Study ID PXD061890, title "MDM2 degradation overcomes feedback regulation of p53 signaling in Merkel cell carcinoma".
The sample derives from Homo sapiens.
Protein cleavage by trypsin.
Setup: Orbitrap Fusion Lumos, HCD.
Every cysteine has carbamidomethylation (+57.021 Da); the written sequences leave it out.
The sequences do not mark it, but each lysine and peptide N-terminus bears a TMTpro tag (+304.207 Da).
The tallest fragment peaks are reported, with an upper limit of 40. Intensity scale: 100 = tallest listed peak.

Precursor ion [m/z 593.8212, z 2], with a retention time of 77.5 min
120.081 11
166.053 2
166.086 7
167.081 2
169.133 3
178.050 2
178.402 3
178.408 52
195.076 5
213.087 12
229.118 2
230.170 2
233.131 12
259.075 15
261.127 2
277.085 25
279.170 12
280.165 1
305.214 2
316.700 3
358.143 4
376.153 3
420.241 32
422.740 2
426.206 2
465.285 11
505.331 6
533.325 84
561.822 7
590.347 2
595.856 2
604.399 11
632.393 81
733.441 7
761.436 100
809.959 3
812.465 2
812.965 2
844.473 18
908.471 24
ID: DIVEM(+15.99)LF
Confidence: 99%
Modified residues: oxidation on M5 | Chemical formula: C48[13C]7H88N8[15N]2O16S | Precursor error: +0.2 ppm | Protein match: Osteoclast-stimulating factor 1 (OSTF1, Q92882) | Position in protein: 120-126 | Measured neutral mass: 1185.628 Da | Peptide ends: one end was not made by the enzyme | Order not shown by the fragments: none
Identified fragments: y1+ 166.086, y2+ 279.170, y3+ 426.206, b1+ 420.241, b2+ 533.325, b3+ 632.393, b4+ 761.436, b5+ 908.471, b5-CH4SO+ 844.473, a2+ 505.331, a3+ 604.399, a4+ 733.441, prec-CH4SO++ 561.822, internal VE 229.118, internal M(+15.99)L-CO 233.131, internal EM(+15.99)-H2O 259.075, internal M(+15.99)L 261.127, internal EM(+15.99) 277.085, internal VEM(+15.99)-H2O 358.143, internal VEM(+15.99) 376.153, imm F 120.081, intact tag 305.214